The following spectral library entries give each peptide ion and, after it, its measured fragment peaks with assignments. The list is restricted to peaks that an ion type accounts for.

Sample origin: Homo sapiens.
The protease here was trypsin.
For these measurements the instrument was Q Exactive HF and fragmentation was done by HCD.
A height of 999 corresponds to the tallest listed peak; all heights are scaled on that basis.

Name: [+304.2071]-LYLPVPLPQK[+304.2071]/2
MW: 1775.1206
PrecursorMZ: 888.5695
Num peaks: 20
197.129 48 int(PV)
226.119 35 int(PQ)
294.182 34 int(PVP)
305.214 183 intact tag
390.303 164 a1
418.299 477 b1
451.320 363 y1
553.367 72 a2
581.362 662 b2
666.451 134 a3
676.432 999 y3
694.446 648 b3
789.516 55 y4
791.496 66 b4
862.573 89 a5
886.569 525 y5
890.567 204 b5
985.644 33 y6
1082.690 177 y7
1195.765 38 y8
Posterior probability: 99%

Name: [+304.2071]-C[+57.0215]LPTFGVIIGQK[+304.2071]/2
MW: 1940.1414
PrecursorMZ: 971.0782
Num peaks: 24
305.214 221 intact tag
403.198 61 int(PTFG)
437.251 175 a1
451.320 467 y1
465.245 999 b1
502.264 104 int(PTFGV)
550.335 330 a2
578.330 870 b2
579.379 135 y2
615.351 134 int(PTFGVI)
636.401 769 y3
749.485 399 y4
776.430 141 b4
862.570 262 y5
895.505 88 a5
923.499 121 b5
980.520 238 b6
1018.660 172 y7
1051.593 78 a7
1079.589 387 b7
1165.729 88 y8
1192.674 270 b8
1305.756 141 b9
1363.827 317 y10
Posterior probability: 99%

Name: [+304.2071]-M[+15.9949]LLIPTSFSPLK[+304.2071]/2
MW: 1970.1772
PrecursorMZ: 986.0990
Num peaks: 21
305.214 236 intact tag
451.321 947 y1
452.251 294 b1
501.337 296 b2-64
537.339 76 a2
564.405 155 y2
565.334 311 b2
614.421 811 b3-64
650.424 96 a3
661.458 999 y3
678.419 736 b3
727.505 834 b4-64
748.490 353 y4
763.508 94 a4
791.504 639 b4
895.560 89 y5
982.593 132 y6
1162.678 67 y8-18
1180.692 772 y8
1293.770 105 y9
1294.778 157 y9 iso1
Posterior probability: 99%

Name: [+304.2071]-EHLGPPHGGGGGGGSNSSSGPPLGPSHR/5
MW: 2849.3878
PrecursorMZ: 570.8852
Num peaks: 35
110.072 331 imm. H
155.082 127 int(GP)
175.119 180 y1
184.072 72 int(SN-18)
202.082 112 int(SN)
286.162 242 b2^2
342.704 89 b3^2
371.215 177 b4^2
382.214 150 y7^2
419.741 124 b5^2
430.741 554 y8^2
434.258 240 b1
472.244 151 b13^3
491.250 180 b14^3
496.263 238 y4
520.262 79 b15^3
536.797 89 b7^2
553.285 565 y5
558.275 86 b16^3
581.283 90 y12-17^2
587.287 70 b17^3
666.369 195 y6
679.352 111 b12^2
684.403 92 b3
707.862 160 b13^2
736.373 391 b14^2
741.422 140 b4
746.397 72 y7-17
763.422 999 y7
770.884 311 b15-18^2
779.890 185 b15^2
836.911 156 b16^2
860.475 299 y8
917.498 178 y9
1004.530 167 y10
Posterior probability: 99%